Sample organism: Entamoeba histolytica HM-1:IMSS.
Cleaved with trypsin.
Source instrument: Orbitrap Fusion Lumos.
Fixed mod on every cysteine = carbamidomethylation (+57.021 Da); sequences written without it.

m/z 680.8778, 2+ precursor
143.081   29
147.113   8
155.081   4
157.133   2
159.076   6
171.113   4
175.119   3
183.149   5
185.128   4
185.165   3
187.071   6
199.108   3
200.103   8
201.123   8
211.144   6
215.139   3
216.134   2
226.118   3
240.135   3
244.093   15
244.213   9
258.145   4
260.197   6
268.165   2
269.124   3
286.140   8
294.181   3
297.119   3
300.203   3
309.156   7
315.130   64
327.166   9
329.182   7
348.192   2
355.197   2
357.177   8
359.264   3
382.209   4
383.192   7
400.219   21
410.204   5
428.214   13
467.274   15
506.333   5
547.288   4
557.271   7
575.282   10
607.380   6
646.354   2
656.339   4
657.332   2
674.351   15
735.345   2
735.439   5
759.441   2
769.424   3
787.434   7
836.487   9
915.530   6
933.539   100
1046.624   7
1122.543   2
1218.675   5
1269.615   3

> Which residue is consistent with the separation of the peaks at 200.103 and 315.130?
Gap of 115.027 observed, consistent with residue mass 115.027 for aspartate (D).

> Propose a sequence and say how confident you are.
AAGDIPTQTFVLK
Estimated confidence: very high, 99%
Not ruled out: -

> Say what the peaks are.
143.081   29 b2
147.113   8 y1
155.081   4 ?
157.133   2 ?
159.076   6 ?
171.113   4 internal-PT-CO
175.119   3 ?
183.149   5 internal-IP-CO
185.128   4 ?
185.165   3 ?
187.071   6 ?
199.108   3 internal-PT
200.103   8 b3
201.123   8 ?
211.144   6 internal-IP
215.139   3 ?
216.134   2 ?
226.118   3 ?
240.135   3 ?
244.093   15 internal-AGD
244.213   9 ?
258.145   4 ?
260.197   6 y2
268.165   2 ?
269.124   3 ?
286.140   8 internal-GDI
294.181   3 ?
297.119   3 b4-H2O
300.203   3 ?
309.156   7 internal-PTQ-H2O
315.130   64 b4
327.166   9 internal-PTQ
329.182   7 ?
348.192   2 internal-TFV
355.197   2 ?
357.177   8 internal-AGDI
359.264   3 y3
382.209   4 ?
383.192   7 internal-GDIP
400.219   21 a5
410.204   5 b5-H2O
428.214   13 b5
467.274   15 y8++
506.333   5 y4
547.288   4 ?
557.271   7 ?
575.282   10 internal-PTQTF
607.380   6 y5
646.354   2 ?
656.339   4 ?
657.332   2 ?
674.351   15 internal-PTQTFV
735.345   2 ?
735.439   5 y6
759.441   2 ?
769.424   3 ?
787.434   7 ?
836.487   9 y7
915.530   6 y8-H2O
933.539   100 y8
1046.624   7 y9
1122.543   2 ?
1218.675   5 y11
1269.615   3 ?